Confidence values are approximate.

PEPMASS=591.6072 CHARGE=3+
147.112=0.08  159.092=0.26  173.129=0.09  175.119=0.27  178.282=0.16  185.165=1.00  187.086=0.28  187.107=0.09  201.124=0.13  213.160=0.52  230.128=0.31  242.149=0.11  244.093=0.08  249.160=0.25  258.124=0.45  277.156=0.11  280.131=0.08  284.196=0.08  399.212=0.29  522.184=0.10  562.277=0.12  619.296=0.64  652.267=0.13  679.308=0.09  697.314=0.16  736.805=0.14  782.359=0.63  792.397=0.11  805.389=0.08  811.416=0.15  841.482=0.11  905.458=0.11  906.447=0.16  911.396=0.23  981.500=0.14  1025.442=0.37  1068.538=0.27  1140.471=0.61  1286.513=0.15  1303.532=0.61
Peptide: LVAWYDNEYGYSHR (prob. 99%)
Modified residues: none
Chemical formula: C82H109N21O24
Monoisotopic mass: 1771.7954 Da
Share of listed intensity explained: 72%
Backbone bonds with an ion: 11 of 13
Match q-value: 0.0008
Order not fixed by the main ion series: L1-V2, S12-H13
Peaks accounted for: 185.17 -> a2 | 619.30 -> y5 | 782.36 -> y6 | 1303.53 -> y10 | 1140.47 -> y9 | 213.16 -> b2 | 258.12 -> int. AW | 1025.44 -> y8 | 230.13 -> int. AW-CO | 399.21 -> y3 | 175.12 -> y1 | 159.09 -> W immonium | 911.40 -> y7 | 1286.51 -> y10-NH3 | 736.81 -> y11-NH3++ | 652.27 -> y10++ | 562.28 -> y4 | 522.18 -> int. YDNE | 284.20 -> b3 | 244.09 -> int. NE

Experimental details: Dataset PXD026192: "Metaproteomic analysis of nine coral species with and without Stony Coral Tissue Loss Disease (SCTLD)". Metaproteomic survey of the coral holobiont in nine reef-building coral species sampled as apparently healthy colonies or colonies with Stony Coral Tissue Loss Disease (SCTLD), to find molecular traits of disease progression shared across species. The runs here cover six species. The sample: organism: Pseudodiploria strigosa; material: coral nubbin (tissue with skeleton). The digestion used trypsin. The instrument used was Orbitrap Fusion Lumos.